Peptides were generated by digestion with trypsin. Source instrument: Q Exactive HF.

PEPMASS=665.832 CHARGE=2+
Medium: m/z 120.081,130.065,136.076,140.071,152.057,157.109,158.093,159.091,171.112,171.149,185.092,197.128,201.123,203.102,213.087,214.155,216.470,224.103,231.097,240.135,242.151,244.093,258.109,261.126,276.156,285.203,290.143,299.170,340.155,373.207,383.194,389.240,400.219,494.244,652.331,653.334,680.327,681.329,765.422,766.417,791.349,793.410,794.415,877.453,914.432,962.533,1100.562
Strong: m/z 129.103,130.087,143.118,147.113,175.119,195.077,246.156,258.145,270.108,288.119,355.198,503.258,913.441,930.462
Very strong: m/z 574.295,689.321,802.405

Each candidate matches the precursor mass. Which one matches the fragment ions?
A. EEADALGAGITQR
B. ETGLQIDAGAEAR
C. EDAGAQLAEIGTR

B, that is, ETGLQIDAGAEAR.

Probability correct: 99%
Assigned peaks: y(7) = 689.321; y(6) = 574.295; y(8) = 802.405; y(2) = 246.156; y(9) = 930.462; y(1) = 175.119; y(5) = 503.258; b(3) = 288.119; y(9)-NH3 = 913.441; internal-GL-CO = 143.118; b(3)-H2O = 270.108; b(4)-H2O = 383.194; b(2)-H2O = 213.087; internal-LQ = 242.151; internal-GL = 171.112; internal-GAE = 258.109; y(11) = 1100.562; internal-GLQ = 299.170; y(1)-NH3 = 158.093; internal-TGLQ = 400.219; a(2) = 203.102; internal-DAG = 244.093; internal-LQ-CO = 214.155; y(1)-H2O = 157.109; b(2) = 231.097
Probably mixed in: RHEAWLM(+15.99)LEK, charge 2, m/z 664.84; its peaks: y(1) = 147.113; y(2) = 276.156; y(3) = 389.240; b(4) = 494.244; b(5) = 680.327; b(6) = 793.410